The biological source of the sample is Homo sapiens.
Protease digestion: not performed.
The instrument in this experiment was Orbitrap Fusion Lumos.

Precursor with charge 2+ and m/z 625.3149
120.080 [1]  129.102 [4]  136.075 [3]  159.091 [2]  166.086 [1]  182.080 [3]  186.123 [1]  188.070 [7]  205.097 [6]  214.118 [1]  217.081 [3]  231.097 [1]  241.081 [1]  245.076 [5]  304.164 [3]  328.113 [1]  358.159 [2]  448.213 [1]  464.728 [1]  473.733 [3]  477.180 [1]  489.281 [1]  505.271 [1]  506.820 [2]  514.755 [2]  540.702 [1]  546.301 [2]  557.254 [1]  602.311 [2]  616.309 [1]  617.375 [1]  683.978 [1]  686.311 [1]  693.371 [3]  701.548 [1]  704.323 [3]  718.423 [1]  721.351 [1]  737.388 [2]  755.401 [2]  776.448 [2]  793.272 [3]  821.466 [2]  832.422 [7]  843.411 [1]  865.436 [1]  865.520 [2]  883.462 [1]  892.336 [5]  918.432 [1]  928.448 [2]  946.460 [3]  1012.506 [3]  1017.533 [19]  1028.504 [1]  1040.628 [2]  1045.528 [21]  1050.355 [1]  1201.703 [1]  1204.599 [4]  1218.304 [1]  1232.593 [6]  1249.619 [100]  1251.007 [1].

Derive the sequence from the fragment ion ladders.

Precursor record: m/z 625.3149 | charge 2+ | neutral mass 1248.615 Da.

y series | from C-terminus | start H2O + H+ (19.018):
y1 205.097: +186.079 = W
y2 304.164: +99.067 = V
y4 546.301: +242.137 = a gap consistent with E + L/I, or K + N
y5 693.371: +147.070 = F
y6 821.466: +128.095 = K
Between the last y ion and the whole peptide (MH+): 428.16 = residues left unassigned

b series, read from the N-terminus, starting from a proton (1.007):
b2 241.081: +240.074 = a gap consistent with C + H
b3 328.113: +87.032 = S
b5 557.254: +229.141 = a gap consistent with K + T
b6 704.323: +147.069 = F
b7 832.422: +128.099 = K
b8 946.460: +114.038 = N
b9 1045.528: +99.068 = V
Whole peptide (MH+, less water) minus the last b ion: 186.08 = W

Joining the ladders at b 328.113 and y 821.466: 101.05 = T

Reading, N- to C-terminus: [gap 240.074]STKFKNVW (unresolved stretches are given as masses).

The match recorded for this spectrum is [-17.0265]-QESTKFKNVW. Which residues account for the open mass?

The gap of 240.074 is [-17.0265]-QE, calculated 240.075.
Whole peptide: calculated 1248.614 Da, measured 1248.615.

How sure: almost certain
Peak annotations: 205.097 = y1, 304.164 = y2, 546.301 = y4, 693.371 = y5, 821.466 = y6, 505.271 = y8^2, 241.081 = b2, 328.113 = b3, 557.254 = b5, 704.323 = b6, 832.422 = b7, 946.460 = b8, 473.733 = b8^2, 1045.528 = b9, 686.311 = b6-H2O, 928.448 = b8-H2O, 464.728 = b8-H2O^2, 1028.504 = b9-NH3, 514.755 = b9-NH3^2, 1017.533 = a9, 616.309 = precursor-H2O^2, 1249.619 = precursor, 489.281 = int. FKNV, 120.080 = imm(F), 159.091 = imm(W)